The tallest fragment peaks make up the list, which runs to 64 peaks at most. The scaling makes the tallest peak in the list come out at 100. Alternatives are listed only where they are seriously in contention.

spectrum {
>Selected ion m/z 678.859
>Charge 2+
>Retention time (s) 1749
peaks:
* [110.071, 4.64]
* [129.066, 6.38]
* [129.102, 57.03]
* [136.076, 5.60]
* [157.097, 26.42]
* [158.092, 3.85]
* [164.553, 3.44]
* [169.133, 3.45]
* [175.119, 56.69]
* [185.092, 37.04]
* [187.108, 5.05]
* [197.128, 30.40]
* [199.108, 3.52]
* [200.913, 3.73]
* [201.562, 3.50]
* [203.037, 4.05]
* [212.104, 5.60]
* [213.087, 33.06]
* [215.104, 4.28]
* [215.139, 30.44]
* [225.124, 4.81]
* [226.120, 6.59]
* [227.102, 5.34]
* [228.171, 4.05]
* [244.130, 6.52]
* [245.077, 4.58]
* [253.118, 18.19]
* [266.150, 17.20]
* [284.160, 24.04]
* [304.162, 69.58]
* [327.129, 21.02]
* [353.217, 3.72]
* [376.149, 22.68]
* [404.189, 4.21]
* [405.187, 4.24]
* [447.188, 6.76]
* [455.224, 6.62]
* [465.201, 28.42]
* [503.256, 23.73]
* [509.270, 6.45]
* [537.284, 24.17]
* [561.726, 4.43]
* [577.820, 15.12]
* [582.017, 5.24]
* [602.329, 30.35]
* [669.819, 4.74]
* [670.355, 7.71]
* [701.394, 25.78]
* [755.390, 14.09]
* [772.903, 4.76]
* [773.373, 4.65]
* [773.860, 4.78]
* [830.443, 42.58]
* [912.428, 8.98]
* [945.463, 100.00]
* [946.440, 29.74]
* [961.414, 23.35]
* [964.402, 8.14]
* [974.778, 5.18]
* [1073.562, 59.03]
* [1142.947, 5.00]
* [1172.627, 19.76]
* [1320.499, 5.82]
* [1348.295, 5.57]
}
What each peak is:
ion	m/z
a2	157.097
y1-17	158.092
internal PV-28	169.133
y1	175.119
b2	185.092
internal PV	197.128
internal VK	228.171
internal KD	244.130
internal DE	245.077
b3-18	266.150
b3	284.160
y3	404.189
y4	503.256
b5-18	509.270
y9^2	537.284
y5	602.329
y6	701.394
b7	755.390
y7	830.443
y8	945.463
y9	1073.562
y10	1172.627
Match: SPVKDEVVVNDR
Assignment confidence: 0.99
Mods: none
Share of listed intensity explained: 52%
Precursor neutral mass: 1355.703 Da

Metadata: Species of origin: Homo sapiens. Peptide fragmentation: HCD.